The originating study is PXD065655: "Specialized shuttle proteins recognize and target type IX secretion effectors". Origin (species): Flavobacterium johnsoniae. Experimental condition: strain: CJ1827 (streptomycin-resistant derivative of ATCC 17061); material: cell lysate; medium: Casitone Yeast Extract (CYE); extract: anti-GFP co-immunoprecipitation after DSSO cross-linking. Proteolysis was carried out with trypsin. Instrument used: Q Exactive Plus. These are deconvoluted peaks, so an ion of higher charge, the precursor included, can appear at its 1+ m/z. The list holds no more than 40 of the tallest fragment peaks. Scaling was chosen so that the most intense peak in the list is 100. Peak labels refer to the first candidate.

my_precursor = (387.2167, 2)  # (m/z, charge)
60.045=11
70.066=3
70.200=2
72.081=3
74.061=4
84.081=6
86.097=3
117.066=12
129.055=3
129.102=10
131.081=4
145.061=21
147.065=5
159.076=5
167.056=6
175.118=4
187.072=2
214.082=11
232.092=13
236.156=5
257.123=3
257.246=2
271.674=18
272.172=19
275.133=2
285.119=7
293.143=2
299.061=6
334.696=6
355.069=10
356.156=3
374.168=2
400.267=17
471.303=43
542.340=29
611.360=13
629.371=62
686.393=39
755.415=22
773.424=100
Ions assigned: 175.118: y1 +R; 272.172: y2 +P; 400.267: y3 +K; 471.303: y4 +A; 236.156: y4^2; 542.340: y5 +A; 271.674: y5^2; 629.371: y6 +S; 686.393: y7 +G; 145.061: b2 +SG; 232.092: b3 +S; 374.168: b5 +AA; 611.360: y6-H2O; 334.696: y7-H2O^2; 214.082: b3-H2O; 285.119: b4-H2O; 356.156: b5-H2O; 60.045: a1; 117.066: a2; 773.424: precursor; 131.081: internal SA-CO; 159.076: internal SA; 70.066: imm P; 84.081: imm K-NH3
Leading candidate: SGSAAKPR
Reliability: very high
Theoretical neutral mass: 772.4192 Da
Intensity explained: 84%
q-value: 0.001
Taxon: Flavobacterium johnsoniae
Specificity: one end was not made by the enzyme